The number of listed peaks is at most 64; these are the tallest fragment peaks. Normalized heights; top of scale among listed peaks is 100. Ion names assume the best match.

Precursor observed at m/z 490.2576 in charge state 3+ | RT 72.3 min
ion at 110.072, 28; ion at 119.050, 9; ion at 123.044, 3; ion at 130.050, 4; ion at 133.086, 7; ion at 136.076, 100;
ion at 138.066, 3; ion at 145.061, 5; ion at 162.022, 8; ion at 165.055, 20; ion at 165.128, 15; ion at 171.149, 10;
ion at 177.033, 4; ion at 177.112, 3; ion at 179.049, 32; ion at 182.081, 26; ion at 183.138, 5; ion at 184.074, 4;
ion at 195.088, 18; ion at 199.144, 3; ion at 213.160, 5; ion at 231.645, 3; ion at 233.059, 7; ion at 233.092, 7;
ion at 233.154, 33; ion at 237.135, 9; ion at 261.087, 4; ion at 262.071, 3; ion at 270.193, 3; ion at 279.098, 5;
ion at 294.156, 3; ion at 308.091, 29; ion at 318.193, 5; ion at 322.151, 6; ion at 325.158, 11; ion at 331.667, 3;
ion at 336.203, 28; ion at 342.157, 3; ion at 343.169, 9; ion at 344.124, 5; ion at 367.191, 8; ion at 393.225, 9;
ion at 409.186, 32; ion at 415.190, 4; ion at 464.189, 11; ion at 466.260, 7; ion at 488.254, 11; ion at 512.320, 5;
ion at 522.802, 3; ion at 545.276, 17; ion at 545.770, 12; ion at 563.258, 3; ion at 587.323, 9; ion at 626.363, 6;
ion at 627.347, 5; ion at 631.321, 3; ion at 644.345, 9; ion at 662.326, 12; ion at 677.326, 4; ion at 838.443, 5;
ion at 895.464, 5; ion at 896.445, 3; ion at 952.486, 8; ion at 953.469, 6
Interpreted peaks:
182.08	y(1) +Y
199.14	b(2) +VV
336.20	b(3) +H
393.23	b(4) +G
662.33	b(7) +PGD
331.67	b(7)^2
466.26	b(9)^2 +IR
522.80	b(10)^2 +L
587.32	b(11)^2 +E
644.35	b(12)^2 +N
279.10	y(2)-NH3
677.33	y(5)-NH3
318.19	b(3)-H2O
171.15	a(2)
294.16	VHG internal
512.32	IRLE internal
110.07	immonium H
136.08	immonium Y
Interpretation: VVHGPGDIRLENY
How sure: 99%
Not ruled out: none
Chemical formula: C65H101N19O20 | Theoretical neutral mass: 1467.7470 Da | Precursor error: +2.7 ppm | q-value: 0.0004 | Neutral mass: 1467.751 Da | Residues the ladder does not order: P5-D7, I8-R9

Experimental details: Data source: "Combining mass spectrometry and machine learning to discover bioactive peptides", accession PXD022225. Sample organism: Mus musculus. No protease step here; the peptides were measured undigested. The method of fragmentation was HCD.